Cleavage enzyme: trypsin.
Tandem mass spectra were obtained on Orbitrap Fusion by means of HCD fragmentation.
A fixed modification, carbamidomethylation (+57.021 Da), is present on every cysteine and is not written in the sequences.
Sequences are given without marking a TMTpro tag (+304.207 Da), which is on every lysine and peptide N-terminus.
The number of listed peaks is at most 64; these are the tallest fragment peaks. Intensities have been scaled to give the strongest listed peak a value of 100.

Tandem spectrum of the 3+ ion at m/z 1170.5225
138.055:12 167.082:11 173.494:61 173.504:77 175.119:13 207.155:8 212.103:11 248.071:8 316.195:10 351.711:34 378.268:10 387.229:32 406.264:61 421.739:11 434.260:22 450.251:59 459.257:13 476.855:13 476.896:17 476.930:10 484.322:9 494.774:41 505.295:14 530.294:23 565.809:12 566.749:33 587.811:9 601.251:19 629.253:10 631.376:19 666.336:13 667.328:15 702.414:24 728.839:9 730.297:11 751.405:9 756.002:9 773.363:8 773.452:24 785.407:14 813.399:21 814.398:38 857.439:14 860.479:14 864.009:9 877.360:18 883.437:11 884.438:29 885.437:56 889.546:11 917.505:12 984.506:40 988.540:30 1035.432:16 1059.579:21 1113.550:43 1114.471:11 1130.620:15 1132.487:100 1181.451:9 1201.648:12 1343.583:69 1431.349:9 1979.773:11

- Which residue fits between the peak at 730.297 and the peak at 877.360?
  The gap is 147.063, which matches phenylalanine (F), residue mass 147.068.

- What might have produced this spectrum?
  TPGAAASGAAAASEDGSCGCLPNPGTFEECHR - 99%

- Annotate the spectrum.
  175.119 is y1; 378.268 is a1; 406.264 is b1; 566.749 is y9^2+; 601.251 is y4; 631.376 is b4; 702.414 is b5; 728.839 is y12^2+; 730.297 is y5; 773.452 is b6; 860.479 is b7; 877.360 is y6; 917.505 is b8; 988.540 is b9; 1035.432 is y8; 1059.579 is b10; 1114.471 is y9-H2O; 1130.620 is b11; 1132.487 is y9; 1201.648 is b12; 1343.583 is y11

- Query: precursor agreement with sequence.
  The deviation from the calculated m/z of 1170.5195 is +2.6 ppm.